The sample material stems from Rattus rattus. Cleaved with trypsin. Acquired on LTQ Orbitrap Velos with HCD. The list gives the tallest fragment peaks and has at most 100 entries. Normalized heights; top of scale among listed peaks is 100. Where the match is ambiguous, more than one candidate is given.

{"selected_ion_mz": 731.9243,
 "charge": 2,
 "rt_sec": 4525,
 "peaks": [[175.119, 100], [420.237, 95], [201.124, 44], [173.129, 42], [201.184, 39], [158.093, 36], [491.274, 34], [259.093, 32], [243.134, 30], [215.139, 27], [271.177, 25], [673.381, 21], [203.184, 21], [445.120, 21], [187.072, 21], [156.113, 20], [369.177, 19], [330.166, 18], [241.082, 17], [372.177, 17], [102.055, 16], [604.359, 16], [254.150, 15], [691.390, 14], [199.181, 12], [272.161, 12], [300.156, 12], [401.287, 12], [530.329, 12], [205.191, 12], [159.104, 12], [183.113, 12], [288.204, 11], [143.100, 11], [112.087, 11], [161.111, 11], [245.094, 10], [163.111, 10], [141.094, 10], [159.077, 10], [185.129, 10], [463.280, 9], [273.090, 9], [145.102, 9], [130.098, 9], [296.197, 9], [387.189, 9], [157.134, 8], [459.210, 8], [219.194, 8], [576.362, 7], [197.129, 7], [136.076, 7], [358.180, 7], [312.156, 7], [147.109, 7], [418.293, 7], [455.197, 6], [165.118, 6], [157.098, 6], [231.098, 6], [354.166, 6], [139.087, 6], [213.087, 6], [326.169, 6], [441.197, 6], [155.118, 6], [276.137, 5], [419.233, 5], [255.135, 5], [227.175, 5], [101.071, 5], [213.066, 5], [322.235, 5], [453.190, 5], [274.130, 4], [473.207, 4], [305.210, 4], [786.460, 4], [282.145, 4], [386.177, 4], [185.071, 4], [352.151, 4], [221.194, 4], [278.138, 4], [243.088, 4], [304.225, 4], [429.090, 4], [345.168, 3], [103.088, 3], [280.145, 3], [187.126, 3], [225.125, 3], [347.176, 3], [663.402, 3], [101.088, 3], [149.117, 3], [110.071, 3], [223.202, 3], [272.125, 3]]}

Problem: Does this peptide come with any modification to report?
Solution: Yes. Mods: an iTRAQ 8-plex tag on the N-terminus.

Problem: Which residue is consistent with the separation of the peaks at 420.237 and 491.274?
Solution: Here the gap is 71.037, a match for alanine (A) with its residue mass of 71.037.

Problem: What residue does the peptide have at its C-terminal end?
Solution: Arginine, i.e. R.

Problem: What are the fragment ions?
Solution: 175.119 = y(1) | 288.204 = y(2) | 401.287 = y(3) | 530.329 = y(4) | 420.237 = b(1) | 491.274 = b(2) | 604.359 = b(3) | 691.390 = b(4) | 158.093 = y(1)-NH3 | 271.177 = y(2)-NH3 | 673.381 = b(4)-H2O | 786.460 = b(5)-H2O | 463.280 = a(2) | 576.362 = a(3) | 663.402 = a(4) | 254.150 = int(ALS-H2O) | 272.161 = int(ALS) | 312.156 = int(SLE-H2O) | 330.166 = int(SLE) | 354.166 = int(LEE-H2O) | 372.177 = int(LEE) | 459.210 = int(SLEE) | 102.055 = imm(E) | 112.087 = imm(R-NH3) | 305.210 = whole tag

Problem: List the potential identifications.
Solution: [+304.2054]-DALSLEEILR - 99%

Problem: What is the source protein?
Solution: Spire-type actin nucleation factor 1 (Spire1, A0A0G2JZR0, Rattus norvegicus), residues 22 to 31 (other genes whose proteins hold it: 1).

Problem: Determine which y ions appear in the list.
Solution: y1, y2, y3 and y4.

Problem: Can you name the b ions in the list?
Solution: b1, b2, b3 and b4.

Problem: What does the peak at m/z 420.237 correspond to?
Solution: The signal at m/z 420.237 is annotated b(1): the first residue (D), charge 1+.